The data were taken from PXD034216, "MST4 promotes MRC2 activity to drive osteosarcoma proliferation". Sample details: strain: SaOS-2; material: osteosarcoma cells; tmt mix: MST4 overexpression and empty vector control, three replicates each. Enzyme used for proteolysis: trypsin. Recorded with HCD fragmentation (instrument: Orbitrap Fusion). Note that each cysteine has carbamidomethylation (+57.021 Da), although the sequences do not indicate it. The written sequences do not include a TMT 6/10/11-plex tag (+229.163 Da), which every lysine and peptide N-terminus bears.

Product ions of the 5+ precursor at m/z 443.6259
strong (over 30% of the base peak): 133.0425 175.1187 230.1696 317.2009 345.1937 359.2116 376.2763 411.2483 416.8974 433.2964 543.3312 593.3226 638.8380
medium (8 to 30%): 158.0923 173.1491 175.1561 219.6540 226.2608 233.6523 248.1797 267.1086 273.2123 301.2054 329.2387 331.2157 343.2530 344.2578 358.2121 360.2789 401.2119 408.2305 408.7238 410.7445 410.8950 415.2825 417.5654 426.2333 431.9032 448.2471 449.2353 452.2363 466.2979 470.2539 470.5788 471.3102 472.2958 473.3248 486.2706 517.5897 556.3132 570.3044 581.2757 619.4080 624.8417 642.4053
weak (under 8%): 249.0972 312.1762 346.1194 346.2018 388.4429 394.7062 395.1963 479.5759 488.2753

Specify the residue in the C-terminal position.
K, that is, lysine.

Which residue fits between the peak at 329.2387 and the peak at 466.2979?
They sit 137.0592 apart, and that matches histidine (H) (residue mass 137.0589).

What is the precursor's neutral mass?
2213.093 Da. Working: subtract the proton mass 1.00728 from the m/z, then multiply by 5.

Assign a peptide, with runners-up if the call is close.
{"VHSGERPFHCNACGK": "firm, 99%"}

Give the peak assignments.
376.28 [y1] | 433.30 [y2] | 593.32 [y3] | 329.24 [b1] | 466.30 [b2] | 233.65 [b2 2+] | 448.25 [b6 2+] | 570.30 [b8 2+] | 638.84 [b9 2+] | 426.23 [b9 3+] | 479.58 [b10 3+] | 517.59 [b11 3+] | 346.12 [internal CNA] | 133.04 [imm. C(cam)] | 230.17 [tag ion]

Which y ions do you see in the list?
y1, y2 and y3.

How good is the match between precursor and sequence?
The mass error is -2.6 ppm, as the calculated m/z is 443.6270.

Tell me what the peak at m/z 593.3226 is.
The ion y3 accounts for m/z 593.3226: the last 3 residues (CGK), charge 1+.

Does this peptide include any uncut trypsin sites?
No.